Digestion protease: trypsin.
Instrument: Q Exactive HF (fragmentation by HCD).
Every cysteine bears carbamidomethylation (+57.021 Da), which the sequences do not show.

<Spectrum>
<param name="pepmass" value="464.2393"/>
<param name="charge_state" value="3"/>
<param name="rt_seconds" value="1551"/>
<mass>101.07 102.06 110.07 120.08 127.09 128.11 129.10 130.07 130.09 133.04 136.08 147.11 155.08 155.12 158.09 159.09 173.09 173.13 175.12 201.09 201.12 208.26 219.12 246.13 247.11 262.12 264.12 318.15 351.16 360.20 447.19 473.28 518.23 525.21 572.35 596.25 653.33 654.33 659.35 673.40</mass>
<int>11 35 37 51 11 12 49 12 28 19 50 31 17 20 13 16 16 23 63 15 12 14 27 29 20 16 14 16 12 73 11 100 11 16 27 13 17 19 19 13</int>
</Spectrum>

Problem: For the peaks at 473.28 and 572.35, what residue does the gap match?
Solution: Subtraction gives 99.07, which matches the residue mass of valine (V) (99.07).

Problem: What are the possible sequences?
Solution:
1. M(+15.99)VAEAEATVLGQR 99%

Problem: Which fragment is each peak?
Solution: 101.07 [immonium Q] | 102.06 [immonium E] | 158.09 [y1-17] | 175.12 [y1] | 219.12 [a2] | 247.11 [b2] | 318.15 [b3] | 360.20 [y3] | 447.19 [b4] | 473.28 [y4] | 518.23 [b5] | 572.35 [y5] | 673.40 [y6]